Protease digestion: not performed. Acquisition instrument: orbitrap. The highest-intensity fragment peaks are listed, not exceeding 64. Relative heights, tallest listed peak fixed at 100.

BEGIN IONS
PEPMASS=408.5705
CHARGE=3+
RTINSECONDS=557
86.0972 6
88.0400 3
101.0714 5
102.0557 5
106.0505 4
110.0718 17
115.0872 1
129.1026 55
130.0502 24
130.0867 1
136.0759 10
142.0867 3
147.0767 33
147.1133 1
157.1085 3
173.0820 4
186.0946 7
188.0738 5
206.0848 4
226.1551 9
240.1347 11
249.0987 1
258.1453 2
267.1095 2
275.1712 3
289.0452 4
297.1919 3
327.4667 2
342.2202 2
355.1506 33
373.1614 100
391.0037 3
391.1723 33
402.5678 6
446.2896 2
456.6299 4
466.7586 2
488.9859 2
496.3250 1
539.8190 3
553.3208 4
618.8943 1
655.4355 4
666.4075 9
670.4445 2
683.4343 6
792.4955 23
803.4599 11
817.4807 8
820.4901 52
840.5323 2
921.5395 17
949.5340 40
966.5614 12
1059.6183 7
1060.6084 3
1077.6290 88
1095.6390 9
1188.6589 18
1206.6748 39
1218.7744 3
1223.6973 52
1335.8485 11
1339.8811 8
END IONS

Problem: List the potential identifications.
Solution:
  RRTGVIHEKQ, 99%

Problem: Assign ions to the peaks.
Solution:
- 86.0972: imm. L/I
- 101.0714: imm. Q
- 102.0557: imm. E
- 110.0718: imm. H
- 130.0502: y1-NH3+
- 147.0767: y1+
- 157.1085: b2++
- 258.1453: y2-NH3+
- 275.1712: y2+
- 342.2202: b6++
- 402.5678: p-H2O+++
- 466.7586: b8-NH3++
- 553.3208: b5-NH3+
- 655.4355: a6+
- 666.4075: b6-NH3+
- 683.4343: b6+
- 792.4955: a7+
- 803.4599: b7-NH3+
- 820.4901: b7+
- 921.5395: a8+
- 949.5340: b8+
- 1059.6183: b9-H2O+
- 1060.6084: b9-NH3+
- 1077.6290: b9+
- 1223.6973: p+

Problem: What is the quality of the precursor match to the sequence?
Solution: That is an error of +0.2 ppm, since the calculated m/z is 408.5704.

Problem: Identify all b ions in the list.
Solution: b2, b6, b7, b8 and b9.